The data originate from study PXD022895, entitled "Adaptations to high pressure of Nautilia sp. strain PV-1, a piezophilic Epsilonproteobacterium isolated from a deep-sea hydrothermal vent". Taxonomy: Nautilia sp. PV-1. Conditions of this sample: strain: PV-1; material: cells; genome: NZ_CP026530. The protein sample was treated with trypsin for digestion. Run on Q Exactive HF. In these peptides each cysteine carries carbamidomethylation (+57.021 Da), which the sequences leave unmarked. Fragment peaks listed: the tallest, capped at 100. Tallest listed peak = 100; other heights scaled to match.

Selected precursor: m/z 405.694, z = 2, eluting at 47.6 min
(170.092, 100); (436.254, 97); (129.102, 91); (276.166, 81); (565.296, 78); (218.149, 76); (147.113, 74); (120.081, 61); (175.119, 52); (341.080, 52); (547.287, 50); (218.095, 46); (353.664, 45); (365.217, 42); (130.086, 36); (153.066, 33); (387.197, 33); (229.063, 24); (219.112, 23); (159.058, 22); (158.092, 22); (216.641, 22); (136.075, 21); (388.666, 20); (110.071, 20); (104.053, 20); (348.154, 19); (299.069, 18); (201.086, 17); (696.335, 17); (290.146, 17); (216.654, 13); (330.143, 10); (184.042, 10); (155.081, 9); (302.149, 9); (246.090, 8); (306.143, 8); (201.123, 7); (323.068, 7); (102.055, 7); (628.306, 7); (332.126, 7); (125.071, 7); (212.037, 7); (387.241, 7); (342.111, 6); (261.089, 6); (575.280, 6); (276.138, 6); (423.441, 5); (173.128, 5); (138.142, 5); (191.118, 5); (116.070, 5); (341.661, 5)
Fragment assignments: {"y4": 436.254, "y1-H2O": 129.102, "y5": 565.296, "y2": 218.149, "y1": 147.113, "F immonium": 120.081, "y5-H2O": 547.287, "a2": 218.095, "y3": 365.217, "y1-NH3": 130.086, "b2-NH3": 229.063, "internal AF": 219.112, "M immonium": 104.053, "internal EAF": 348.154, "internal EA": 201.086, "y6": 696.335, "internal EAF-H2O": 330.143, "b2": 246.090, "y2-NH3": 201.123, "E immonium": 102.055, "internal MEA": 332.126, "internal ME": 261.089, "internal AF-CO": 191.118}
Candidates:
- NMEAFAK - very strong, 99%
Intensity explained: 54%
Bond coverage: 6 of 6
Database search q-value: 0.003
Protein match: 3-dehydroquinate dehydratase (aroQ, B9L5V9)